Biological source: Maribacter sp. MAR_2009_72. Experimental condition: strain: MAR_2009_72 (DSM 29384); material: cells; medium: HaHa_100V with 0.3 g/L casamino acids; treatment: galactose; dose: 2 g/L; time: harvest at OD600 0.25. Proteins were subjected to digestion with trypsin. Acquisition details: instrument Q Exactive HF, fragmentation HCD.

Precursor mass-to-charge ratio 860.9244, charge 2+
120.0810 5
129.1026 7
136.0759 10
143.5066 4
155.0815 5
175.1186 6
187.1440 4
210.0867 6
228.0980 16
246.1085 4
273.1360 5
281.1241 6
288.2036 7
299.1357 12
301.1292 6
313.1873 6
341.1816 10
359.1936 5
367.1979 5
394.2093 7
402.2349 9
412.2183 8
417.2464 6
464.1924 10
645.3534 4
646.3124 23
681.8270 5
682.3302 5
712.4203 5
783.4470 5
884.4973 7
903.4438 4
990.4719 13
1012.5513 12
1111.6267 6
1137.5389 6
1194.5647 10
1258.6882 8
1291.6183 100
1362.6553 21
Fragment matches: 175.1186 = y1; 288.2036 = y2; 417.2464 = y3; 645.3534 = y5; 903.4438 = y7; 990.4719 = y8; 1137.5389 = y9; 1194.5647 = y10; 1291.6183 = y11; 646.3124 = y11^2+; 1362.6553 = y12; 681.8270 = y12^2+; 246.1085 = b3; 359.1936 = b4; 228.0980 = b3-H2O; 341.1816 = b4-H2O; 412.2183 = b5-H2O; 155.0815 = PG internal; 120.0810 = imm F; 682.3302 = y12^2+ 13C
Peptide: GSTIAPGFSEELDELR (confident)
Mods: none; Chemical formula: C74H117N19O28; Theoretical neutral mass: 1719.8315 Da; Share of listed intensity explained: 65%; Bonds covered: 11 of 15; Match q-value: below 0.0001; Residues the ladder does not order: G1-T3, L12-D13
Likely co-fragmented peptide: NWYFVQTAAINPAAR, 2+, precursor 861.44. Ions: 301.1292 = b2; 464.1924 = b3; 783.4470 = y8; 884.4973 = y9; 1012.5513 = y10; 1111.6267 = y11; 1258.6882 = y12